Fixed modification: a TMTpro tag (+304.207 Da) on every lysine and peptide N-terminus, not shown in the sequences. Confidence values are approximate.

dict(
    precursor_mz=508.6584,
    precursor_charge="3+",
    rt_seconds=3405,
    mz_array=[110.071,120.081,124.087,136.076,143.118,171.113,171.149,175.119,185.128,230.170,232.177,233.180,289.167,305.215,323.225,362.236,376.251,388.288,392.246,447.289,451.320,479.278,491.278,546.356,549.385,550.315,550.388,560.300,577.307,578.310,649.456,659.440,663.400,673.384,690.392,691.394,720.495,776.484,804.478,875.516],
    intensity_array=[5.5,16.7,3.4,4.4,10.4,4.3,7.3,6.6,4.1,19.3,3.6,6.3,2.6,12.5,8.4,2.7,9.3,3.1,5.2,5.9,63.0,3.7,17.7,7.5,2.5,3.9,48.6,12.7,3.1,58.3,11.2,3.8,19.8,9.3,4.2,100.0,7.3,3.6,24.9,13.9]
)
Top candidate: ADSLLAVVK
P(correct): 0.99
Elemental formula: C57[13C]14H124N12[15N]4O19
Monoisotopic mass: 1522.9580 Da
Mass error: -3.0 ppm
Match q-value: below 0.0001
Observed mass: 1522.953 Da
Peak labels: [(143.12, "AV-CO internal"), (171.11, "AV internal"), (185.13, "LA internal"), (305.22, "intact tag"), (376.25, "b1"), (451.32, "y1"), (491.28, "b2"), (550.32, "a3"), (550.39, "y2"), (560.30, "b3-H2O"), (578.31, "b3"), (649.46, "y3"), (663.40, "a4"), (673.38, "b4-H2O"), (691.39, "b4"), (720.50, "y4"), (776.48, "a5"), (804.48, "b5"), (875.52, "b6")]

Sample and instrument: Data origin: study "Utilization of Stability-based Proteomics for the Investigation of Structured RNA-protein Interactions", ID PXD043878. The material is from Homo sapiens. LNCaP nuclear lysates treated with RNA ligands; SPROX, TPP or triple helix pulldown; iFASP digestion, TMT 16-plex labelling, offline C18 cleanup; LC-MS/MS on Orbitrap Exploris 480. Conditions of this sample: strain: LNCaP; material: nuclear lysate. Proteins were subjected to digestion with trypsin. How were the spectra acquired? On Orbitrap Exploris 480, using HCD.